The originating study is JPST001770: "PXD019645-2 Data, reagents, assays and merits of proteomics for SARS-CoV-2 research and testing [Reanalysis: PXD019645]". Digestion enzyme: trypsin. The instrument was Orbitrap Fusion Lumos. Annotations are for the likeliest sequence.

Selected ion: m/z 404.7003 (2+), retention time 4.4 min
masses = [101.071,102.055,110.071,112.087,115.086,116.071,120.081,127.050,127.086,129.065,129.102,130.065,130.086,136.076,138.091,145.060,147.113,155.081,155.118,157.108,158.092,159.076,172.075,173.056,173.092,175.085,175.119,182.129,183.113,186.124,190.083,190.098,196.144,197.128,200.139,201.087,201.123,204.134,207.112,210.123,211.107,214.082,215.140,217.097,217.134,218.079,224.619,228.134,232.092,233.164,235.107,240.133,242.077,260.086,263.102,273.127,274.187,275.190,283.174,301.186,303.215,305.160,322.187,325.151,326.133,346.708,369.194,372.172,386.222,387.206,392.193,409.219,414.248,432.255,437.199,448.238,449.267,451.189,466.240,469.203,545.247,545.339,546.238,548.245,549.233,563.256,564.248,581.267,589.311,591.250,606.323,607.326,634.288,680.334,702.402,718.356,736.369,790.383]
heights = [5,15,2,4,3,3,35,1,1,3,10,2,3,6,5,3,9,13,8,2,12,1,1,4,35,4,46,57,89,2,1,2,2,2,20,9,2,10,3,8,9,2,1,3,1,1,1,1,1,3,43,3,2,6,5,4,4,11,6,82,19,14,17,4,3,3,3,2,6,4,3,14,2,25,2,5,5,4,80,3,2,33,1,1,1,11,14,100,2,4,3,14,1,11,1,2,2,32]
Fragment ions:
| m/z | ion |
|---|---|
| 175.12 | y1 +R |
| 322.19 | y2 +F |
| 409.22 | y3 +S |
| 466.24 | y4 +G |
| 581.27 | y5 +D |
| 680.33 | y6 +V |
| 228.13 | b2 +QV |
| 634.29 | b6 |
| 157.11 | y1-H2O |
| 158.09 | y1-NH3 |
| 305.16 | y2-NH3 |
| 392.19 | y3-NH3 |
| 224.62 | y4-H2O^2 |
| 563.26 | y5-H2O |
| 210.12 | b2-H2O |
| 211.11 | b2-NH3 |
| 325.15 | b3-H2O |
| 326.13 | b3-NH3 |
| 469.20 | b5-H2O |
| 101.07 | a1 |
| 200.14 | a2 |
| 242.08 | int. DGS-H2O |
| 260.09 | int. DGS |
| 112.09 | Imm-R-NH3 |
| 120.08 | Imm-F |
Best match: QVDGSFR, probability 99%
Mods: none; Formula: C34H53N11O12; Error: -1.8 ppm; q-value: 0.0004; Observed mass: 807.386 Da; Order taken from the database: none